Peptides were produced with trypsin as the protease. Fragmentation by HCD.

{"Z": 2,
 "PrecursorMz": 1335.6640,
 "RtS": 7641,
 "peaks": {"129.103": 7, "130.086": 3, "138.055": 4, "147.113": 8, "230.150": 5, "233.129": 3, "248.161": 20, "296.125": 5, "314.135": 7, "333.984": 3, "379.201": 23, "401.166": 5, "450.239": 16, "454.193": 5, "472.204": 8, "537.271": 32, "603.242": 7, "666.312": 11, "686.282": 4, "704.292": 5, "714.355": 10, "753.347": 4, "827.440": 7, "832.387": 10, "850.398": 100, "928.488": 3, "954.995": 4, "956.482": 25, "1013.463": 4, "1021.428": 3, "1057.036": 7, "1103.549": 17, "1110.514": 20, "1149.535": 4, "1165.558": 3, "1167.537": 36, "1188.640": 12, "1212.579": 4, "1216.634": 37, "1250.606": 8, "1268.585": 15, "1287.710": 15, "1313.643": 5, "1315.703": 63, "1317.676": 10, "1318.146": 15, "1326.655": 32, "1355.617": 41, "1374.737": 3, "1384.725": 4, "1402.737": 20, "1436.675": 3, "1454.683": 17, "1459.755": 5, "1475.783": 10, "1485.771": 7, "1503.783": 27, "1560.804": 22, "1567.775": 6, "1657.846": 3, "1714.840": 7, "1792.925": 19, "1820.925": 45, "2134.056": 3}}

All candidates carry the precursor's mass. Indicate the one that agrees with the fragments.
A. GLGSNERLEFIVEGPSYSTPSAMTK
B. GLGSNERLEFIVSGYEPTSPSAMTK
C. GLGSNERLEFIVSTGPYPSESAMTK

Best fit: C
b and y ions matched in the spectrum: 18 for A, 21 for B and 30 for C.

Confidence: secure
Peak annotations: 129.103 = y(1)-H2O+, 130.086 = y(1)-NH3+, 147.113 = y(1)+, 230.150 = y(2)-H2O+, 248.161 = y(2)+, 296.125 = internal PSE-H2O, 314.135 = internal PSE, 379.201 = y(3)+, 401.166 = internal PSES, 450.239 = y(4)+, 472.204 = internal PSESA, 537.271 = y(5)+, 603.242 = internal PSESAM, 666.312 = y(6)+, 714.355 = b(7)+, 753.347 = y(7)+, 827.440 = b(8)+, 832.387 = y(8)-H2O+, 850.398 = y(8)+, 928.488 = a(9)+, 956.482 = b(9)+, 1013.463 = y(9)+, 1057.036 = y(19)++, 1103.549 = b(10)+, 1110.514 = y(10)+, 1149.535 = y(11)-H2O+, 1167.537 = y(11)+, 1188.640 = a(11)+, 1216.634 = b(11)+, 1250.606 = y(23)++, 1268.585 = y(12)+, 1287.710 = a(12)+, 1315.703 = b(12)+, 1326.655 = p-H2O++, 1355.617 = y(13)+, 1374.737 = a(13)+, 1384.725 = b(13)-H2O+, 1402.737 = b(13)+, 1436.675 = y(14)-H2O+, 1454.683 = y(14)+, 1475.783 = a(14)+, 1485.771 = b(14)-H2O+, 1503.783 = b(14)+, 1560.804 = b(15)+, 1567.775 = y(15)+, 1657.846 = b(16)+, 1714.840 = y(16)+, 1792.925 = a(17)+, 1820.925 = b(17)+, 2134.056 = b(20)+